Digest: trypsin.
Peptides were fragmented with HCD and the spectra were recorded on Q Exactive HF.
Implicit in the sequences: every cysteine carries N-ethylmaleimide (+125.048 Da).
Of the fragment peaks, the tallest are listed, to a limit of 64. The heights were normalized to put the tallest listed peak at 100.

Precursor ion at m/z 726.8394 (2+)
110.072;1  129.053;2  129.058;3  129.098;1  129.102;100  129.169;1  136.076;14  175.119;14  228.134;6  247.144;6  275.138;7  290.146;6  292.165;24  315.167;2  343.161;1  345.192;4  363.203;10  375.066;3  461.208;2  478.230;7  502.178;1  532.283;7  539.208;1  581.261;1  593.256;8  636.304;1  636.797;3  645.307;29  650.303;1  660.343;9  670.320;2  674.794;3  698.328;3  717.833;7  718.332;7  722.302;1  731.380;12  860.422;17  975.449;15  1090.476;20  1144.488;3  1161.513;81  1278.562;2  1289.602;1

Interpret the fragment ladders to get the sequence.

From precursor m/z 726.8394 and charge 2+, the neutral mass comes to 1451.664 Da.

Take water plus a proton (19.018) as the start and read the y series from the C-terminus:
y1 175.119: +156.101 = R
y2 290.146: +115.027 = D
y? 532.283: +242.137 = maybe E + L/I, or K + N; order not shown
y? 660.343: +128.060 = Q
y? 731.380: +71.037 = A
y? 860.422: +129.042 = E
y? 975.449: +115.027 = D
y? 1090.476: +115.027 = D
y? 1161.513: +71.037 = A
y? 1289.602: +128.089 = K
Intact peptide (MH+) less the final y ion: 163.07 = Y

b series read N-terminus first; origin at a proton (1.007):
b2 292.165: +291.158 = maybe K + Y; order not shown
b3 363.203: +71.038 = A
b4 478.230: +115.027 = D
b5 593.256: +115.026 = D
b6 722.302: +129.046 = E
b? 1278.562: +556.260 = a gap of unknown composition
Gap between the last b ion and the whole peptide (MH+, less water): 156.10 = R

From these steps alone: YKADDEAQ[242.137 Da]DR.

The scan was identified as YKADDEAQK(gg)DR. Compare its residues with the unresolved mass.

K(gg) weighs 242.138, for the gap of 242.137.
Its calculated mass is 1451.664 Da, and the precursor gives 1451.664.

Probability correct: 99%
Marked peaks: 136.08 = Y immonium; 175.12 = y1; 275.14 = b2-NH3; 290.15 = y2; 292.17 = b2; 315.17 = internal KAD; 345.19 = b3-H2O; 363.20 = b3; 478.23 = b4; 532.28 = y3; 581.26 = y9 2+; 593.26 = b5; 636.30 = y10-H2O 2+; 636.80 = y10-NH3 2+; 645.31 = y10 2+; 660.34 = y4; 717.83 = prec-H2O 2+; 718.33 = prec-NH3 2+; 722.30 = b6; 731.38 = y5; 860.42 = y6; 975.45 = y7; 1090.48 = y8; 1144.49 = y9-NH3; 1161.51 = y9; 1278.56 = b10; 1289.60 = y10